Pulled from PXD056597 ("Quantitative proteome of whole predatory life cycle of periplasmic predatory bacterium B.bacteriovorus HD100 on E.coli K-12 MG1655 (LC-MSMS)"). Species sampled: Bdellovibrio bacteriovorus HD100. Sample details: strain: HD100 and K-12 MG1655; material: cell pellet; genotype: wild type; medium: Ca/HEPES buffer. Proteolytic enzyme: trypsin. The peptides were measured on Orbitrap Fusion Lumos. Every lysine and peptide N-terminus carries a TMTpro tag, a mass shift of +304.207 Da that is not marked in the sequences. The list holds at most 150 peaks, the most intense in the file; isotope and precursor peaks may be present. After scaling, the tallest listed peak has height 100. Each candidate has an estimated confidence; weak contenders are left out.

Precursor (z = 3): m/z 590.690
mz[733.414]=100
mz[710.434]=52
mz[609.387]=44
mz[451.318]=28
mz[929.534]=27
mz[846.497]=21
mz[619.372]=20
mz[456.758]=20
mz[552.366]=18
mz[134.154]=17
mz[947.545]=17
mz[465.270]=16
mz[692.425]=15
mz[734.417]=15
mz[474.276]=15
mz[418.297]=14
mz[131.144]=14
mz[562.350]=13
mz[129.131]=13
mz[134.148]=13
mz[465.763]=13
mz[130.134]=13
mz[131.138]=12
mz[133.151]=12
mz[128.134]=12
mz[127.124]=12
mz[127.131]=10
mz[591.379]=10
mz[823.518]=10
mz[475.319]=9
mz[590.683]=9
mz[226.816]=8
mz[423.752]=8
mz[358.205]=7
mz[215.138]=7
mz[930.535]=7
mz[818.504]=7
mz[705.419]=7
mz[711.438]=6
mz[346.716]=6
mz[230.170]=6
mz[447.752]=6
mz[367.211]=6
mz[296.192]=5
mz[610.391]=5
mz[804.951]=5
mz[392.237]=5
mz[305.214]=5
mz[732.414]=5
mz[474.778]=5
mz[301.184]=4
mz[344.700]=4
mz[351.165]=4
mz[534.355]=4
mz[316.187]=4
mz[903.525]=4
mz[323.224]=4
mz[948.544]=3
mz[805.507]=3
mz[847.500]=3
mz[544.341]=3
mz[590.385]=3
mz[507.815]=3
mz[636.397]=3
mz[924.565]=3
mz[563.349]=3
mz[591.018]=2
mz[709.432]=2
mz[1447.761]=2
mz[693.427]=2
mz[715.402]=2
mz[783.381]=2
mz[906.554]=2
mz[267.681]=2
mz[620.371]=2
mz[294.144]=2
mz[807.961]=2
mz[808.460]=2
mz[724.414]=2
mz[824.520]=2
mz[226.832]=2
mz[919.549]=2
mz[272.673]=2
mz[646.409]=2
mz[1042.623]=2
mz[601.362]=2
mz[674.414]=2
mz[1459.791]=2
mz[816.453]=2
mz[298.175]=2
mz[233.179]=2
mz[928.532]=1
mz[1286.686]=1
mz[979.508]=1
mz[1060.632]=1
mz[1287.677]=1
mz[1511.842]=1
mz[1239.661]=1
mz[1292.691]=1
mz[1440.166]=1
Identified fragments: y1 451.318, y2 552.366, y3 609.387, y4 710.434, y5 823.518, y6 924.565, b1 418.297, b2 475.319, b3 562.350, b4 619.372, b5 733.414, b6 846.497, b7 947.545, b8 1060.632, y2-18^2 267.681, y3-18 591.379, y3-18^2 296.192, y4-18 692.425, y4-18^2 346.716, y5-18 805.507, y6-18 906.554, b3-18 544.341, b4-18 601.362, b5-18 715.402, b7-18 929.534, b8-18 1042.623, a3 534.355, a5 705.419, a6 818.504, a7 919.549, int IT 215.138, int TIT-18 298.175, int TIT 316.187, whole tag 305.214, reporter ion 127.124, reporter ion 127.131, reporter ion 128.134, reporter ion 129.131, reporter ion 130.134, reporter ion 131.138, reporter ion 131.144, reporter ion 133.151, reporter ion 134.148, reporter ion 134.154, b3 M+1 563.349, y3 M+1 610.391, b4 M+1 620.371, y4-18 M+1 693.427, y4 M+1 711.438, b5 M+1 734.417, y5 M+1 824.520, b6 M+1 847.500, b7-18 M+1 930.535, b7 M+1 948.544
Peptide call: LGSGNITITGTK
Certainty: 0.99
Modified residues: only the fixed ones
Monoisotopic mass: 1769.0544 Da
Matched intensity: 77%
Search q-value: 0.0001
Residues the ladder does not order: none